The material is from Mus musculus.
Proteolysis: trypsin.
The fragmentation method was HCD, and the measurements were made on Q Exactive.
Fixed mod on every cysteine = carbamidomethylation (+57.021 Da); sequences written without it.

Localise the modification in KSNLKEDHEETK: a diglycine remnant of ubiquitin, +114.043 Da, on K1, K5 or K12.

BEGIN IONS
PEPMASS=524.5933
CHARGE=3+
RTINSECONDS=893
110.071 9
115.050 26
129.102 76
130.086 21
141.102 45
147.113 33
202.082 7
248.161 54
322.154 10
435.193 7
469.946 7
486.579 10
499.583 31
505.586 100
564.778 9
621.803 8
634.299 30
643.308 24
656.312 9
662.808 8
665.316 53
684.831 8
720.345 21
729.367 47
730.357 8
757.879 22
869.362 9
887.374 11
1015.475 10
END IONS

K1 bears the modification, and the peptide is K[GG]SNLKEDHEETK. It is K1, and not K5, that fits y9++ at 564.778, y11++ at 665.316 and y8+ at 1015.475. The observation of y1+ at 147.113, y2+ at 248.161 and y11++ at 665.316 is consistent with K1 and inconsistent with K12.

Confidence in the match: secure, 99%
Annotated peaks: 129.10 = y1-H2O+; 248.16 = y2+; 665.32 = y11++; 147.11 = y1+; 643.31 = y5+; 130.09 = y1-NH3+; 887.37 = y7+; 322.15 = y5++; 1015.48 = y8+; 564.78 = y9++; 869.36 = y7-H2O+; 110.07 = Imm-H; 656.31 = y11-H2O++; 662.81 = b10++; 621.80 = y10++; 435.19 = y7-H2O++